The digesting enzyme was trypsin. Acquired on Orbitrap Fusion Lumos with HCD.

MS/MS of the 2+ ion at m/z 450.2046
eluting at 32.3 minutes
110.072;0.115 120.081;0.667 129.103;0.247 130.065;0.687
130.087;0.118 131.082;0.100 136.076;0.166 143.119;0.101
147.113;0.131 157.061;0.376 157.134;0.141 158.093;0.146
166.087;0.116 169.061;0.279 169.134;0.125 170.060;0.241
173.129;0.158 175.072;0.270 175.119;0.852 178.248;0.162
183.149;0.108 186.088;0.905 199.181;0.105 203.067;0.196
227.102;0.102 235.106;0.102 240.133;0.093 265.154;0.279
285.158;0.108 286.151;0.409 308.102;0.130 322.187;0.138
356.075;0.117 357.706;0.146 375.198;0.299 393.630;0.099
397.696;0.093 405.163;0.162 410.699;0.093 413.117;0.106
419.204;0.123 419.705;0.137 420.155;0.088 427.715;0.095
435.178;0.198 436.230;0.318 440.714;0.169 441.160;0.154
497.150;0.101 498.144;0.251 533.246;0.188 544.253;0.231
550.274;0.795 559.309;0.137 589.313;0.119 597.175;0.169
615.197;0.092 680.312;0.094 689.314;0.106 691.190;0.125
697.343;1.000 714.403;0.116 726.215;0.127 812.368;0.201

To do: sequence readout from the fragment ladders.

Precursor m/z = 450.2046, charge = 2+, neutral mass = 898.395 Da.

y ions: C-terminus first, starting mass water plus a proton (19.018):
y1 175.119: +156.101 = R
y2 322.187: +147.068 = F
y3 436.230: +114.043 = N
y4 550.274: +114.044 = N
y5 697.343: +147.069 = F
y6 812.368: +115.025 = D
MH+ minus the last y ion: 87.03 = S

The matched peptide is SDFNNFR, calculated mass 898.393 Da.

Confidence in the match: 0.99
Identified fragments: 120.08 imm. F | 158.09 y1-NH3 | 175.07 a2 | 175.12 y1 | 203.07 b2 | 322.19 y2 | 419.20 y3-NH3 | 436.23 y3 | 533.25 y4-NH3 | 550.27 y4 | 680.31 y5-NH3 | 697.34 y5 | 812.37 y6